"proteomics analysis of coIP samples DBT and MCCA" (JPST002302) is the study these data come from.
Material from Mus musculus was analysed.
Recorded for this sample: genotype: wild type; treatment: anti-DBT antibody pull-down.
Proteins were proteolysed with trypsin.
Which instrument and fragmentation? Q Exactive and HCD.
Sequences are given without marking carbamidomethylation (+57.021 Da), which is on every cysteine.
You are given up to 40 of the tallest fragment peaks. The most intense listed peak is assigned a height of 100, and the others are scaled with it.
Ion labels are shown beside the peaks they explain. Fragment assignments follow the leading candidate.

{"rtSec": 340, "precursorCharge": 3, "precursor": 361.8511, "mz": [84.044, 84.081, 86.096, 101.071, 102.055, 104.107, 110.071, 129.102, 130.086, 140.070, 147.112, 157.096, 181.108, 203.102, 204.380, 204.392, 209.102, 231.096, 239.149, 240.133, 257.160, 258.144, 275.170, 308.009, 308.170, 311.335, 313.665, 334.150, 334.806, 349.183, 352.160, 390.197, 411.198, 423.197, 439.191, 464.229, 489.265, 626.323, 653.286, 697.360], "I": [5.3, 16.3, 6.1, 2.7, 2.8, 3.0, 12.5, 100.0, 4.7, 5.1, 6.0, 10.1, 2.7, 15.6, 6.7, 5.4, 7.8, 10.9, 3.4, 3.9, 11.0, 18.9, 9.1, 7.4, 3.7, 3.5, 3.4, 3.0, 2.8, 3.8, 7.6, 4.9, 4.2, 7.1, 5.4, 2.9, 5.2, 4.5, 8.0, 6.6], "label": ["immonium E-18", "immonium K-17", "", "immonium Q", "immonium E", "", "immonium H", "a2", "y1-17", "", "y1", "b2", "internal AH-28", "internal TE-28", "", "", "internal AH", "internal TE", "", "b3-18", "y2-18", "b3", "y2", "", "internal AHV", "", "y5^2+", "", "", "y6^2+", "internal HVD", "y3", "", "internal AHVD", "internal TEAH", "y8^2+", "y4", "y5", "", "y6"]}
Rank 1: GVTEAHVDQK
Assignment confidence: near certain, 99%
Mods: none; Elemental formula: C45H74N14O17; Error: -3.8 ppm; Share of listed intensity explained: 83%; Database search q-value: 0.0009; From protein: Glutamine amidotransferase-like class 1 domain-containing protein 3, mitochondrial (Gatd3, Q9D172); Species: Mus musculus; Neutral mass: 1082.531 Da